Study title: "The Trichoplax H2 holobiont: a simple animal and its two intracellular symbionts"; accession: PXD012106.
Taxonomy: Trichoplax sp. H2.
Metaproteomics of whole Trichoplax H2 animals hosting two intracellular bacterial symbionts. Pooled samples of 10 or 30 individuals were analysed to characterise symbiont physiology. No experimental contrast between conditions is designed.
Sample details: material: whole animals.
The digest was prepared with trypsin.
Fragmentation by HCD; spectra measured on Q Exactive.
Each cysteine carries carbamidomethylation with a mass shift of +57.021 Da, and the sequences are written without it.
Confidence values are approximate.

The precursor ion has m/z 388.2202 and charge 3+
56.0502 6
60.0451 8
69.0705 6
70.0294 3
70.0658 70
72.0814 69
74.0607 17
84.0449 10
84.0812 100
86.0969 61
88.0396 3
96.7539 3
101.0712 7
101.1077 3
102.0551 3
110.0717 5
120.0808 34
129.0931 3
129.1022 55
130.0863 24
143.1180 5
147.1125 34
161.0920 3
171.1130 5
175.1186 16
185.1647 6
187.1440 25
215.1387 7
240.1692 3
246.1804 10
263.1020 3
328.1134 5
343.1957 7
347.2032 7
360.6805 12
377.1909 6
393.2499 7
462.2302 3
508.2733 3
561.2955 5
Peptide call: KKVSPDDFVK
Estimated confidence: almost certain
Formula: C53H87N13O16
Monoisotopic mass: 1161.6394 Da
Error: -0.5 ppm
Bond coverage: 6 of 9
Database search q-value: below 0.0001
From protein: Hydroxymethylglutaryl-CoA synthase (TRIADDRAFT_27878, B3S1Q3)
Order taken from the database: V3-S4, P5-D6
Marked peaks:
147.11 → y1
74.06 → y1 2+
246.18 → y2
393.25 → y3
508.27 → y4
360.68 → y6 2+
129.10 → b2 2+
130.09 → y1-NH3
240.17 → b2-NH3
377.19 → b7-NH3 2+
101.11 → a1
263.10 → int. DF
328.11 → int. PDD
60.05 → imm. S
70.07 → imm. P
72.08 → imm. V
84.08 → imm. K-NH3
88.04 → imm. D
120.08 → imm. F